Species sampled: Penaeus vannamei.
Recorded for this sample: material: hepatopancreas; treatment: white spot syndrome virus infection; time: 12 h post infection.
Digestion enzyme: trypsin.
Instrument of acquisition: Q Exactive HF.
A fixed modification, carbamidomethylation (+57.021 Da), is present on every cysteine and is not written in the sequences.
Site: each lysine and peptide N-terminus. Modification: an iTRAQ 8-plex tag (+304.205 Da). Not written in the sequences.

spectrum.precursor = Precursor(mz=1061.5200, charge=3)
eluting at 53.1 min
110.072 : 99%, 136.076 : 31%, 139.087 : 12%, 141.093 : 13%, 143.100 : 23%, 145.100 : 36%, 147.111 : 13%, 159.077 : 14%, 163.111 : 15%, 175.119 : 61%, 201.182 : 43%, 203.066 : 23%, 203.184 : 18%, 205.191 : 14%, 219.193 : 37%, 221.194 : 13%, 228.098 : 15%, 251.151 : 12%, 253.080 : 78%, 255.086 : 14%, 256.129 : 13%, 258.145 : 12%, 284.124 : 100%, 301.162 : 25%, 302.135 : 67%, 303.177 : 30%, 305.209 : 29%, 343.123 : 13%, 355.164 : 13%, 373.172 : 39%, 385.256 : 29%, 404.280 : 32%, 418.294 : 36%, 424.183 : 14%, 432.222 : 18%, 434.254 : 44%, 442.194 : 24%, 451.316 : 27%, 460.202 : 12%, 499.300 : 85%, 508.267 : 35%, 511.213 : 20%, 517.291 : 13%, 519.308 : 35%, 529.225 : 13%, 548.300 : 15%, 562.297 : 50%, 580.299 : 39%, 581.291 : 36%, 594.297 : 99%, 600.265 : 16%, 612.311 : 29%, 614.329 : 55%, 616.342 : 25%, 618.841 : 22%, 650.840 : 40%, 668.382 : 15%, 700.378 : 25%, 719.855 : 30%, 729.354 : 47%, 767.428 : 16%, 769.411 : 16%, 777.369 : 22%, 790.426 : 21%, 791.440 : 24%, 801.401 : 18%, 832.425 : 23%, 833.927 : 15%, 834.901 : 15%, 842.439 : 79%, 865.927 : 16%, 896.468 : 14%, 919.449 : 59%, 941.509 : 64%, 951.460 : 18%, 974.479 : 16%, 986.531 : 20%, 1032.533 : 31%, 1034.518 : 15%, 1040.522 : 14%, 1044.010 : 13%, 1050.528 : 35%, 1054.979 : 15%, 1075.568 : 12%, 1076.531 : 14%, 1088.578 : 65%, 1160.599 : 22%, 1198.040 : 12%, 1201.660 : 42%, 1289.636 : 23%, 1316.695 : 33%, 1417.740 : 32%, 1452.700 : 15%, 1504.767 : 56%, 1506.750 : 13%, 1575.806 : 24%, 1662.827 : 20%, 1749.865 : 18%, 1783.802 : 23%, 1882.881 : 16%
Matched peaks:
m/z 175.12: y1 +R
m/z 303.18: y3 +AG
m/z 432.22: y4 +E
m/z 616.34: y6 +AL
m/z 832.43: y8 +SE
m/z 919.45: y9 +S
m/z 1032.53: y10 +L
m/z 1160.60: y11 +Q
m/z 1289.64: y12 +E
m/z 1452.70: y13 +Y
m/z 1783.80: y16 +SDE
m/z 1882.88: y17 +V
m/z 434.25: b1 +E
m/z 581.29: b2 +M(+15.99)
m/z 951.46: b5 +PLC
m/z 1050.53: b6 +V
m/z 594.30: b7++ +H
m/z 650.84: b8++ +L
m/z 700.38: b9++ +V
m/z 801.40: b11++ +SD
m/z 865.93: b12++ +E
m/z 517.29: b2-CH4SO
m/z 986.53: b6-CH4SO
m/z 284.12: internal VSD-H2O
m/z 302.14: internal VSD
m/z 110.07: immonium H
m/z 136.08: immonium Y
Candidate peptides:
1. EM(+15.99)PLCVHLVSDEYEQLSSEALEAGR	near certain
PTMs: oxidation on M2 | Chemical formula: C128[13C]7H216N35[15N]O48S2 | Calculated monoisotopic mass: 3181.5214 Da | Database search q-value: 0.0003 | Precursor neutral mass: 3181.538 Da